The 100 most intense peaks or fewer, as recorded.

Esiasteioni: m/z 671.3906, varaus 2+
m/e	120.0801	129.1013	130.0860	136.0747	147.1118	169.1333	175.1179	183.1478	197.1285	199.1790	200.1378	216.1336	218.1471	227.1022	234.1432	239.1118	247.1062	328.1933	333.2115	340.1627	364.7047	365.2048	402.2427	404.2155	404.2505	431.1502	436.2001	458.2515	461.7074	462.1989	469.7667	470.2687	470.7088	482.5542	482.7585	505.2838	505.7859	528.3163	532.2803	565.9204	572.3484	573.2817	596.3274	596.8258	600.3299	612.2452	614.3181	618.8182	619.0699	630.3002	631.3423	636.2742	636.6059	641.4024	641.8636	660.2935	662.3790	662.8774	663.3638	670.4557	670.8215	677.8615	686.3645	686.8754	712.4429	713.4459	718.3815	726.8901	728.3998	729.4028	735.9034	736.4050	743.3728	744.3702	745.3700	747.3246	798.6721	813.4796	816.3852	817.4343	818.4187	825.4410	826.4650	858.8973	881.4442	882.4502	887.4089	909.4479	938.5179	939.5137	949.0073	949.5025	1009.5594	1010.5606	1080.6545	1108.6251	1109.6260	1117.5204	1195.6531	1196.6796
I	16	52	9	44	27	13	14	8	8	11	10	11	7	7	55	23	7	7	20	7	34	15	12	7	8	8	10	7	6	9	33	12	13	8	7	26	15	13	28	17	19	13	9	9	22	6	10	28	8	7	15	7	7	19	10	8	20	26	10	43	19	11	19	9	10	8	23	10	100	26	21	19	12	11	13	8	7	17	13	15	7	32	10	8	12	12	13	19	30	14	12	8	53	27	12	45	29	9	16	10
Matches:
1. RPEEVTLIAVSK (very high, 99%)
Bonds covered: 5 of 11; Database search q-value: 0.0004; Source protein: Pyridoxal phosphate homeostasis protein (ABID13_001351, A0AA41FNF1); Location: 23-34; Organism: Enterocloster citroniae; Precursor neutral mass: 1340.767 Da
Interpreted peaks:
234.1432	y2
1009.5594	b9
129.1013	y1-H2O
1108.6251	b10
469.7667	b8²⁺
825.4410	b7
938.5179	b8
1109.6260	b10 13C
147.1118	y1
1010.5606	b9 13C
662.8774	precursor-NH3²⁺
505.2838	b9²⁺
333.2115	y3
662.3790	precursor-H2O²⁺
1195.6531	b11
505.7859	b9²⁺ 13C
939.5137	b8 13C
470.2687	b8²⁺ 13C
216.1336	y2-H2O
130.0860	y1-NH3
404.2505	y4
404.2155	b7-H2O²⁺

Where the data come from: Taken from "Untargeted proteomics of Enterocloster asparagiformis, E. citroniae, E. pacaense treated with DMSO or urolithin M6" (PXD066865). The sample: material: cell lysate; treatment: vehicle (DMSO); time: 4 h. Proteolysis: trypsin. Source instrument: Orbitrap Fusion.